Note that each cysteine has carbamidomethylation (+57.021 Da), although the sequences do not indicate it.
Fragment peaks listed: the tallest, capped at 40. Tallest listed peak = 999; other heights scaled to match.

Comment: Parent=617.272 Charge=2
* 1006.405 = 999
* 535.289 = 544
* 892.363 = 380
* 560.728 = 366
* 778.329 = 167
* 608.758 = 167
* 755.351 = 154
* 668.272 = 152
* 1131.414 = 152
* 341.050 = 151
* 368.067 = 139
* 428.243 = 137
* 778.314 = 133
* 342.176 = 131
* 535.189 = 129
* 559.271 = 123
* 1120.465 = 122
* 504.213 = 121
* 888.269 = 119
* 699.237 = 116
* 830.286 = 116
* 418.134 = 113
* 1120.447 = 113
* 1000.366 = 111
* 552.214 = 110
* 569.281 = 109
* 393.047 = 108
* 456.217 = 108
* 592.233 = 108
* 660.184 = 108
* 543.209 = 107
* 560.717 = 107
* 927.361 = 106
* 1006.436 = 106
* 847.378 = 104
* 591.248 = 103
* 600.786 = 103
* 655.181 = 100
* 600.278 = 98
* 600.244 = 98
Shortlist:
  LNNNY(ph)LMSGK, probability 99%
PTMs: phosphorylation on Y5
Chemical formula: C49H81N14O19PS
Bonds covered: 5 of 9
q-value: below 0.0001
Species: Homo sapiens
Neutral mass: 1232.529 Da
Order not shown by the fragments: L6-K10
Fragment annotation: 1006.405: y8 | 535.289: y5 | 892.363: y7 | 560.728: y9^2 | 608.758: parent-NH3^2 | 778.314: y6 | 342.176: b3 | 1120.447: y9 | 552.214: y9-NH3^2 | 456.217: b4

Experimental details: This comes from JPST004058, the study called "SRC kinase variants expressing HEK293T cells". The sample comes from Homo sapiens. Peptides were produced with trypsin as the protease.